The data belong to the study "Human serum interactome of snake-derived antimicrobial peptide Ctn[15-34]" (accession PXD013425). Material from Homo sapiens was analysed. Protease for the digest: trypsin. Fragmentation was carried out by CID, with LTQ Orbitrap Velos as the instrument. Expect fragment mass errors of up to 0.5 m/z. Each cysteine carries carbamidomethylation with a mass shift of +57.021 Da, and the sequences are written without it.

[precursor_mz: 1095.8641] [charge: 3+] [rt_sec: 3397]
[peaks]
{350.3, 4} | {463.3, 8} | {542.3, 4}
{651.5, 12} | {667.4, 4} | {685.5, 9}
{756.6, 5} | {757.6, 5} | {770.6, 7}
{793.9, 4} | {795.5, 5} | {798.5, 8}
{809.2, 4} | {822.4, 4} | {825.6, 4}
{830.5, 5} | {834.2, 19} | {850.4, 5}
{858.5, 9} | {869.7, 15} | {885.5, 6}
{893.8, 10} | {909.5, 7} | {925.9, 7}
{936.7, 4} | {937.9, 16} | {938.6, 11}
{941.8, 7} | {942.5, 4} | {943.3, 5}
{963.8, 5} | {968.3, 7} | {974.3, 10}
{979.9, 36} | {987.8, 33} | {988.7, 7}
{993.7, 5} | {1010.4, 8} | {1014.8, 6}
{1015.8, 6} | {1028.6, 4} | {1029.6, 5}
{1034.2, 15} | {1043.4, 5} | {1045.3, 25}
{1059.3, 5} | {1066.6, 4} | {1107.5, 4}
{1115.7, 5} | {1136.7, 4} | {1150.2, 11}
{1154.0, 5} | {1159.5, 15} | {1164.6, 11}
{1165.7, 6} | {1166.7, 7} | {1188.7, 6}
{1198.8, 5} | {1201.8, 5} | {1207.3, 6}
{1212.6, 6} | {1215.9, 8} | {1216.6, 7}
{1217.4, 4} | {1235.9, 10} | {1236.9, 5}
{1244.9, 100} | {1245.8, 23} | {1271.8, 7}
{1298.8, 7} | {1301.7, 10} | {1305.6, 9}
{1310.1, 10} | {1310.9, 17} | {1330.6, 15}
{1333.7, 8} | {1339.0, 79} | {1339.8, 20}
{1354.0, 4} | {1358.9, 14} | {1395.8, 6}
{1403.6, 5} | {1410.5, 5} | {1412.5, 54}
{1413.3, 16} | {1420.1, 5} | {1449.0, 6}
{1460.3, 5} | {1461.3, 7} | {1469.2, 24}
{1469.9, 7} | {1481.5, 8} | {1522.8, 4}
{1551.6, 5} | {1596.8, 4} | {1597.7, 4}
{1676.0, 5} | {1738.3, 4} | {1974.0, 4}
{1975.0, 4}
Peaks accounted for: 350.3: b2, 463.3: b3, 651.5: y11²⁺, 667.4: b5, 795.5: y6, 798.5: b6, 834.2: y14²⁺, 869.7: y15²⁺, 937.9: y16²⁺, 979.9: y26³⁺ or y8, 987.8: y17²⁺, 1034.2: y27³⁺, 1045.3: y18²⁺, 1107.5: y9, 1150.2: y20-H2O²⁺, 1154.0: b20²⁺, 1159.5: y20²⁺, 1164.6: y10, 1165.7: y10 M+1, 1235.9: y22-H2O²⁺, 1244.9: y22²⁺, 1301.7: y11, 1310.1: y23²⁺, 1339.0: y24²⁺, 1412.5: y25²⁺, 1469.2: y26²⁺, 1974.0: y17, 1975.0: y17 M+1
Sequences that fit:
1) WYLFGMGNEVDVHAAFFHGQALTNKNYR | 0.99
PTMs: none
Chemical formula: C152H213N41O40S
Monoisotopic mass: 3284.5614 Da
Explained intensity: 53%
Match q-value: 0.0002
Protein match: Ceruloplasmin (CP, P00450)
Protein's organism: Homo sapiens
Observed mass: 3284.570 Da
Order not shown by the fragments: G7-N8, E9-V10, A15-F17, A21-L22, T23-R28